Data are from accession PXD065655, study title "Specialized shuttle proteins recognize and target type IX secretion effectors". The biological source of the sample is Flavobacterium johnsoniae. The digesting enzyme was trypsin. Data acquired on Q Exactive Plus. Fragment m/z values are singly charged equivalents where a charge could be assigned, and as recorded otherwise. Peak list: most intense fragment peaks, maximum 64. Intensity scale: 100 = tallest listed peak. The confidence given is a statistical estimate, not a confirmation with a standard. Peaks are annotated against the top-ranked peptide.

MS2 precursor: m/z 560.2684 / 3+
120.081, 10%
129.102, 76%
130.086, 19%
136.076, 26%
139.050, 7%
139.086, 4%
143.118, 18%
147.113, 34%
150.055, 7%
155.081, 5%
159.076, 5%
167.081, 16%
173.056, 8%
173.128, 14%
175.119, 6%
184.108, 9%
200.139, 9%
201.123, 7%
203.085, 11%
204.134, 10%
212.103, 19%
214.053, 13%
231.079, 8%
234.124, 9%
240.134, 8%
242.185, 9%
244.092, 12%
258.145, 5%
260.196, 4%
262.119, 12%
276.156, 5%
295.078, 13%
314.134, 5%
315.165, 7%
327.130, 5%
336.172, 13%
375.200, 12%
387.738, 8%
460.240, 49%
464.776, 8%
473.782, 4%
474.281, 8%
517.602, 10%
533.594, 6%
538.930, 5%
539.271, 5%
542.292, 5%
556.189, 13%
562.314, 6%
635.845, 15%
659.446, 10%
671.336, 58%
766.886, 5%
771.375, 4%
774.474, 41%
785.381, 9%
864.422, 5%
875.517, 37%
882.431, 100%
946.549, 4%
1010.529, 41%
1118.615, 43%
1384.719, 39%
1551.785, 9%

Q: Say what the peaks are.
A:
m/z 147.113: y1 +K
m/z 276.156: y2 +E
m/z 460.240: y4 +PS
m/z 671.336: y6 +PN
m/z 336.172: y6++
m/z 785.381: y7 +N
m/z 882.431: y8 +P
m/z 1010.529: y9 +K
m/z 562.314: y10++ +I
m/z 635.845: y11++ +F
m/z 1384.719: y12 +N
m/z 295.078: b2 +M[+15.9949]M[+15.9949]
m/z 556.189: b4 +NF
m/z 129.102: y1-H2O
m/z 130.086: y1-NH3
m/z 258.145: y2-H2O
m/z 864.422: y8-H2O
m/z 231.079: b2-CH4SO
m/z 184.108: PN-CO internal
m/z 212.103: PN internal
m/z 234.124: NF-CO internal
m/z 242.185: IK internal
m/z 262.119: NF internal
m/z 314.134: PSE internal
m/z 375.200: NFI internal
m/z 120.081: immonium F

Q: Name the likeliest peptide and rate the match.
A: M[+15.9949]M[+15.9949]NFIKPNPNPSEK
How sure: firm

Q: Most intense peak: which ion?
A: The peak at m/z 882.431 comes from y8, that is, the last 8 residues (PNPNPSEK), charge 1+.

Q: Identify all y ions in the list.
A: y1, y2, y4, y6, y7, y8, y9, y10, y11 and y12.

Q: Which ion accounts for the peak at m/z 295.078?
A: That's b2 at m/z 295.078, in other words the first 2 residues (MM), charge 1+.